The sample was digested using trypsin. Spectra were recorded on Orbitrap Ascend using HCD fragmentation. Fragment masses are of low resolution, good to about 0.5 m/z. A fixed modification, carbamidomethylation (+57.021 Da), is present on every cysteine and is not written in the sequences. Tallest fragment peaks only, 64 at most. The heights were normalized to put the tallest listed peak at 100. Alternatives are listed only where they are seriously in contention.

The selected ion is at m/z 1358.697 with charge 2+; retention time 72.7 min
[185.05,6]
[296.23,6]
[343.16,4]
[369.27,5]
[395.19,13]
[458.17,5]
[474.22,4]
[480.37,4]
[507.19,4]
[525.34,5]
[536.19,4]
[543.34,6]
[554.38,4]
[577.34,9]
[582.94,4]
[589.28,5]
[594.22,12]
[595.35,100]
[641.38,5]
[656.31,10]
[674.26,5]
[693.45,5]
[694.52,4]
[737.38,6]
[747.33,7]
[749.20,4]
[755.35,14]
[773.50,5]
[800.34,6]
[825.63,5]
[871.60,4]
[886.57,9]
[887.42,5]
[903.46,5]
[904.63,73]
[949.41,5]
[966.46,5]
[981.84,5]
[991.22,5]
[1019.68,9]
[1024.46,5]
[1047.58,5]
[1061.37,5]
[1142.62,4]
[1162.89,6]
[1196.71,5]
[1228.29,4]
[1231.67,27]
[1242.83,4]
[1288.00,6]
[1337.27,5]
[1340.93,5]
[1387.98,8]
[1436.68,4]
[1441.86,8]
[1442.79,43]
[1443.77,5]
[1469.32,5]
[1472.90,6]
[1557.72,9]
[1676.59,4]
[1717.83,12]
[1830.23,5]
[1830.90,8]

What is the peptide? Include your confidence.
VLLSICSLLCDPNPDDPLVPEIAR[+10.0083] (very strong, 99%)

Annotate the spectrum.
y1: 185.05
y3: 369.27
b4-18: 395.19
y4-18: 480.37
y5-18: 577.34
y5: 595.35
b7-18: 755.35
b7: 773.50
b8: 886.57
b8 iso1: 887.42
y8: 904.63
y9: 1019.68
b10-17: 1142.62
y11: 1231.67
y13: 1442.79
y13 iso1: 1443.77
y14: 1557.72
y15: 1717.83
y16: 1830.90

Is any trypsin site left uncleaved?
Zero.